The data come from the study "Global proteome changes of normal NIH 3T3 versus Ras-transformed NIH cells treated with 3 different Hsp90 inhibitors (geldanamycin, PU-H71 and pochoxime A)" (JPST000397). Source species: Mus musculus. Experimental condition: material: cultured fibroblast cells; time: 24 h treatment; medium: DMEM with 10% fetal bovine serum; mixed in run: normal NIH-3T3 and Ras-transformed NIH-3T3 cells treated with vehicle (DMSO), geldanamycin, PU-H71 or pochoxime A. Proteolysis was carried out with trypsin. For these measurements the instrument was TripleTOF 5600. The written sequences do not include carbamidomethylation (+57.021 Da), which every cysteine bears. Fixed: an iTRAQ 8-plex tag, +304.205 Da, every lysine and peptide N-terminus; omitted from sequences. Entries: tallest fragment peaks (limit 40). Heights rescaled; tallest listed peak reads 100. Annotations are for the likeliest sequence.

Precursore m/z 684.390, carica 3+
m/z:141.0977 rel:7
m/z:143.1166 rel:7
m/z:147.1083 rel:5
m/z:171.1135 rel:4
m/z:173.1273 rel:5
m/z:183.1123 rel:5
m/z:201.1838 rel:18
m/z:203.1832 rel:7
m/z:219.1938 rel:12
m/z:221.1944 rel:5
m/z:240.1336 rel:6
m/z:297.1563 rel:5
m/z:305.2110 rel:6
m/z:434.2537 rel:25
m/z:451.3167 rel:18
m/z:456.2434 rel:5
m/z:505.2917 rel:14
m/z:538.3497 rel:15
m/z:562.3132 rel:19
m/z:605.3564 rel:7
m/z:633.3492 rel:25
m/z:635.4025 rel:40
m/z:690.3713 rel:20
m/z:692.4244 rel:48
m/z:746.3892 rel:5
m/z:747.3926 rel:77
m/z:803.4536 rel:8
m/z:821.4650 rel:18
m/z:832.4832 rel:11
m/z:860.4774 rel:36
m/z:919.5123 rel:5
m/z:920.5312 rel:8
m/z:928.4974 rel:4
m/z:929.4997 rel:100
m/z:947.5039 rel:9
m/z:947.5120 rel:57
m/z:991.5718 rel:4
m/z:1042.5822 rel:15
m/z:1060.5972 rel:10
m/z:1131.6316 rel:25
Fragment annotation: 143.1166 = int. GL-CO | 171.1135 = int. GL | 305.2110 = tag ion | 434.2537 = b1 | 451.3167 = y1 | 505.2917 = b2 | 538.3497 = y2 | 562.3132 = b3 | 605.3564 = a4 | 633.3492 = b4 | 635.4025 = y3 | 690.3713 = b5 | 692.4244 = y4 | 747.3926 = b6 | 803.4536 = y5-H2O | 821.4650 = y5 | 832.4832 = a7 | 860.4774 = b7 | 919.5123 = a8 | 920.5312 = y6 | 929.4997 = b8-H2O | 947.5120 = b8 | 991.5718 = y7 | 1042.5822 = b9-H2O | 1060.5972 = b9 | 1131.6316 = b10
Assignment: EAGAGGLSIAVEGPSK
Probability correct: 99%
Modified residues: only the fixed ones
Formula: C75[13C]14H151N23[15N]2O29
Monoisotopic mass: 2050.1520 Da
Intensity explained: 86%
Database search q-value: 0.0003